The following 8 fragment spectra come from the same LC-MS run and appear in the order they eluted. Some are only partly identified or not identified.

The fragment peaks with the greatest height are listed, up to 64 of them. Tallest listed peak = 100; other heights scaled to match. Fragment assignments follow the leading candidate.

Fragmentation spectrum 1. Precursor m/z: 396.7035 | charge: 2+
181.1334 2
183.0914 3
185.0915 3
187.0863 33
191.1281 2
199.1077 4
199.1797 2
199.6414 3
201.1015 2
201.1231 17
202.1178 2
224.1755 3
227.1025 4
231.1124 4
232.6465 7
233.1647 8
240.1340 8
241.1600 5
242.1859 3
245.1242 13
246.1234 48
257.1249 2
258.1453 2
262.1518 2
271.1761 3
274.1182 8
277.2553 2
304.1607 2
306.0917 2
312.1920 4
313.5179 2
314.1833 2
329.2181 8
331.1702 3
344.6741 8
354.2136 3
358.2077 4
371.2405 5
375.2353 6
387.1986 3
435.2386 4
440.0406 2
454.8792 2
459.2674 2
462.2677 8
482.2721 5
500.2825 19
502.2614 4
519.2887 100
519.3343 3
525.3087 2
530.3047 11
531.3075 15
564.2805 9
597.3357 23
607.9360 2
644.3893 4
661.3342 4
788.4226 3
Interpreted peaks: y2 (262.1518); y3 (375.2353); y4 (462.2677); y5 (519.2887); b2 (274.1182); y2-NH3 (245.1242); y3-NH3 (358.2077); y5-NH3 (502.2614); y6-NH3^2 (344.6741); a2 (246.1234); internal-SL (201.1231); internal-GSL-H2O (240.1340); internal-GSL (258.1453)
Shortlist:
1) SWGSLSR | 0.98
Precursor error: -0.2 ppm
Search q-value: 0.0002
Observed mass: 791.392 Da
Order taken from the database: S1-W2, S6-R7
Probably mixed in: KLSPTPEM(+15.99)IR (3+), giving b2 (242.1859); b3 (329.2181); y3 (435.2386); y4 (564.2805); y5 (661.3342)

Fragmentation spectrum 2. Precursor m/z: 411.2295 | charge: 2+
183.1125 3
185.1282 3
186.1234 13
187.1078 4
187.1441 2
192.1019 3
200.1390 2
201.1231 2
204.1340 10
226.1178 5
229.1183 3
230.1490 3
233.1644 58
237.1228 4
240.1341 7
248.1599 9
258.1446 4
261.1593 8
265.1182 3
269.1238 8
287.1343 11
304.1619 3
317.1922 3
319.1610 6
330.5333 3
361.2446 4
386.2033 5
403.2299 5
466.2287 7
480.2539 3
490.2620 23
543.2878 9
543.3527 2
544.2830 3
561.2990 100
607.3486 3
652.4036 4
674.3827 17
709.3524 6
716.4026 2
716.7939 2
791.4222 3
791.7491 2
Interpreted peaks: y2 (304.1619); y3 (403.2299); y4 (490.2620); y5 (561.2990); y6 (674.3827); b2 (261.1593); y2-NH3 (287.1343); y3-NH3 (386.2033); y4-NH3^2 (237.1228); y5-H2O (543.2878); a2 (233.1644); internal-LA (185.1282); internal-SV (187.1078); internal-VE-CO (201.1231); internal-VE (229.1183)
Shortlist:
1) FLASVER | 0.99
Precursor error: +0.2 ppm
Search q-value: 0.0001
Observed mass: 820.444 Da
Order taken from the database: E6-R7
Probably mixed in: LGSVFDGK (2+), giving y2 (204.1340); b3 (258.1446); y3 (319.1610); y4 (466.2287); y7 (709.3524)

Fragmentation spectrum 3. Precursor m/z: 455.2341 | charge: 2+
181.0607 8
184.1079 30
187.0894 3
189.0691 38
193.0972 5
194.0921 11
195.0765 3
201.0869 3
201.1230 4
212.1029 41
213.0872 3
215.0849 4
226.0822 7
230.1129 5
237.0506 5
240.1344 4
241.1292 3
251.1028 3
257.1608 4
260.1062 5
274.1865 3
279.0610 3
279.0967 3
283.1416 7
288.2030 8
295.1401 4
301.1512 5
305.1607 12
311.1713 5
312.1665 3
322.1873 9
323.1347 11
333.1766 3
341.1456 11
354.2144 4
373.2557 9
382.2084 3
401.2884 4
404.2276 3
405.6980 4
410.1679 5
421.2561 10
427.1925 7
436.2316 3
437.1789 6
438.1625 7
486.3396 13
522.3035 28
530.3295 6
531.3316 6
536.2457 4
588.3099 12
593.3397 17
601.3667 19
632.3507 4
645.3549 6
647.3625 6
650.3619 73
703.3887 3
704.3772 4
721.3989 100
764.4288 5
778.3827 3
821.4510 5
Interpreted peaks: y2 (322.1873); y3 (421.2561); y4 (522.3035); y5 (593.3397); y6 (650.3619); y7 (721.3989); b2 (189.0691); b3 (260.1062); y2-NH3 (305.1607); y3-NH3 (404.2276); y6-H2O (632.3507); y7-H2O (703.3887); y7-NH3 (704.3772); internal-TV (201.1230); internal-GAT-H2O (212.1029); internal-GAT (230.1129); internal-AGAT (301.1512)
Shortlist:
1) GMAGATVFR | 0.99
Precursor error: -0.2 ppm
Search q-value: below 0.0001
Observed mass: 908.454 Da
Order taken from the database: G1-M2, F8-R9

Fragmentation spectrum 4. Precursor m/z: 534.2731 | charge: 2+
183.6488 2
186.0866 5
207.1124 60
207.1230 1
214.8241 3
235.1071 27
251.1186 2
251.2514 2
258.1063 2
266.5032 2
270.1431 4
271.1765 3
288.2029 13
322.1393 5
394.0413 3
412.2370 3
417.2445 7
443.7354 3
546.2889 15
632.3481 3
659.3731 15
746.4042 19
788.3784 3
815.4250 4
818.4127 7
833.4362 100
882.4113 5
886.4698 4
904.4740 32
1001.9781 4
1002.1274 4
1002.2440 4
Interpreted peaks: y2 (288.2029); y3 (417.2445); y4 (546.2889); y5 (659.3731); y6 (746.4042); y7 (833.4362); y8 (904.4740); b2 (235.1071); b3 (322.1393); y2-NH3 (271.1765); y7-H2O (815.4250); y8-H2O (886.4698); y8-H2O^2 (443.7354); a2 (207.1124)
Shortlist:
1) YASSLEELR | 0.99
Precursor error: +2.0 ppm
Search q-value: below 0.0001
Observed mass: 1066.532 Da
Order taken from the database: L8-R9

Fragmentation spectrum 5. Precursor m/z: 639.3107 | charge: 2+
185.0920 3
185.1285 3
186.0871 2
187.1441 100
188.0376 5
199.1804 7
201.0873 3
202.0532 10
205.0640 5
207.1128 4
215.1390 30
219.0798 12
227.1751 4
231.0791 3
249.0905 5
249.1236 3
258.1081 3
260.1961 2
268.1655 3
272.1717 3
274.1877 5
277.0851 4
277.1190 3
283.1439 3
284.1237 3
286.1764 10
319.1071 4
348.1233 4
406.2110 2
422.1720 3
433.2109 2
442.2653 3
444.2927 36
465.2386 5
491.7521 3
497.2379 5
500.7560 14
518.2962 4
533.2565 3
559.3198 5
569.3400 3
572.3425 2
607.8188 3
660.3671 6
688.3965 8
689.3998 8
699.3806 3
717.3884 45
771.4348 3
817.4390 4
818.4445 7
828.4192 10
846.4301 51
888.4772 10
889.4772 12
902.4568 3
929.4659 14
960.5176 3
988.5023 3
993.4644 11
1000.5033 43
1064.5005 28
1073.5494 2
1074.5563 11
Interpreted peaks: y4 (518.2962); y6 (688.3965); y7 (817.4390); y8 (888.4772); y10 (1073.5494); b2 (205.0640); b3 (319.1071)
Shortlist:
1) GM(+15.99)NAAEGILTER | 0.90
Precursor error: -1.0 ppm
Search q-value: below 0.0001
Observed mass: 1276.607 Da
Order taken from the database: G1-M2, G7-I8, L9-R12
Probably mixed in: TIAM(+15.99)EGTDGLVR (2+), giving b2 (215.1390); y2 (274.1877); b3 (286.1764); b4 (433.2109); y4 (444.2927); y5 (559.3198); y6 (660.3671); y7 (717.3884); y8 (846.4301); y9 (993.4644); y10 (1064.5005)

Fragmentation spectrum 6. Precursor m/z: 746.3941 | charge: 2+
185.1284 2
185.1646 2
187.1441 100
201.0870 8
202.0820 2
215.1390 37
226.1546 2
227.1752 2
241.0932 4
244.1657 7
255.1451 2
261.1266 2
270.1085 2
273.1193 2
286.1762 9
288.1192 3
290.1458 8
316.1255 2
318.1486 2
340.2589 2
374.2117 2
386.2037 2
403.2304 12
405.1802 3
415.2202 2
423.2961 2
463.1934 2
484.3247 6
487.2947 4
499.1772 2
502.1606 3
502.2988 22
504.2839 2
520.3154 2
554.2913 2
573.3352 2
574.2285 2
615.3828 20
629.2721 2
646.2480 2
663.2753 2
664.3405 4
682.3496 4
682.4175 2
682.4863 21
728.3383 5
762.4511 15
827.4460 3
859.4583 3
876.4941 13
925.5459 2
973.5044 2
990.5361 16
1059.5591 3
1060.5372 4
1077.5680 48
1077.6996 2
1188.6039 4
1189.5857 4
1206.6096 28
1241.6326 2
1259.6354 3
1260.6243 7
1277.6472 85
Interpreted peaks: y2 (290.1458); y3 (403.2304); y4 (502.2988); y5 (615.3828); y6 (762.4511); y7 (876.4941); y8 (990.5361); y9 (1077.5680); y10 (1206.6096); y11 (1277.6472); b2 (215.1390); b3 (286.1762); b4 (415.2202); y2-NH3 (273.1193); y3-NH3 (386.2037); y8-NH3 (973.5044); y9-H2O (1059.5591); y9-NH3 (1060.5372); y10-H2O (1188.6039); y10-NH3 (1189.5857); y11-H2O (1259.6354); y11-NH3 (1260.6243); a2 (187.1441); internal-IA (185.1284); internal-AE (201.0870); internal-SN (202.0820); internal-AES-H2O (270.1085); internal-AES (288.1192); internal-SNN (316.1255); internal-SNNF (463.1934)
Shortlist:
1) TIAESNNFIVLDR | 0.99
Precursor error: +0.5 ppm
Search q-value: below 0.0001
Observed mass: 1490.774 Da
Order taken from the database: T1-I2, D12-R13

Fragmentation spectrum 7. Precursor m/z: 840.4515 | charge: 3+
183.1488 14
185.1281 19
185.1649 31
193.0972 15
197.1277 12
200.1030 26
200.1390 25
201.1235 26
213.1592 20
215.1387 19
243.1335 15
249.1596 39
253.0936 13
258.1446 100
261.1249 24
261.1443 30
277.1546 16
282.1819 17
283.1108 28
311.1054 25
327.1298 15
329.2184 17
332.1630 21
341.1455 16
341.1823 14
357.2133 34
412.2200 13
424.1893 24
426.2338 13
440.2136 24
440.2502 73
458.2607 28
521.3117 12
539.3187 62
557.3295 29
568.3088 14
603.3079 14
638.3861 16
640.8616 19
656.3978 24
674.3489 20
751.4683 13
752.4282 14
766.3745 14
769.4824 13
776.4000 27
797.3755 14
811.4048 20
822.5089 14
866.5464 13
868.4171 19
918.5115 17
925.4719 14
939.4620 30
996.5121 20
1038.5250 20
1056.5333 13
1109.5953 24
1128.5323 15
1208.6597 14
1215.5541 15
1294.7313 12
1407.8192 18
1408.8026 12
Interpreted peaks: y2 (261.1443); b3 (258.1446); b4 (357.2133); b5 (458.2607); b6 (557.3295); b7 (656.3978); b8 (769.4824); b15 (1407.8192); b20^2 (918.5115); y2-H2O (243.1335); b5-H2O (440.2502); b6-H2O (539.3187); b7-H2O (638.3861); b8-H2O (751.4683); b9-H2O (822.5089); a4 (329.2184); internal-ALM(+15.99) (332.1630); internal-PGDA (341.1455); internal-LM(+15.99)Y (424.1893); internal-PGDAV (440.2136)
Shortlist:
1) SGIVTVVLAKPGDAVSAAQALM(+15.99)YIE | 0.90
Precursor error: -1.0 ppm
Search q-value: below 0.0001
Observed mass: 2518.333 Da
Order taken from the database: S1-I3, A9-V15, S16-A20, L21-Y23, I24-E25

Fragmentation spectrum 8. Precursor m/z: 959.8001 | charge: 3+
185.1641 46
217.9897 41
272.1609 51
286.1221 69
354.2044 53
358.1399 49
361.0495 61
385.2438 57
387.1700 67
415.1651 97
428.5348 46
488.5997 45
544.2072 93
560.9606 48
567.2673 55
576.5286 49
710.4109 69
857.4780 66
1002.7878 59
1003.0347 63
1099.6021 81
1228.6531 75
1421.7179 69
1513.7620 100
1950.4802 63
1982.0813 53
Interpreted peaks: y6 (710.4109); y7 (857.4780); y9 (1099.6021); y10 (1228.6531); y13 (1513.7620); a3 (272.1609); internal-PGM (286.1221); internal-PGME (415.1651); internal-PGMEE (544.2072)
Shortlist:
1) GIEGVYAEEM(+15.99)GVLPGMEELFSLSYIK | 0.60
2) something unlisted | 0.40
Observed mass: 2876.378 Da

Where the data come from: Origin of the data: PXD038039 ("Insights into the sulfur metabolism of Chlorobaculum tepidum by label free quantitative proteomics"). Sample organism: Chlorobaculum tepidum TLS. The enzyme used for digestion was trypsin. Fragmentation | HCD.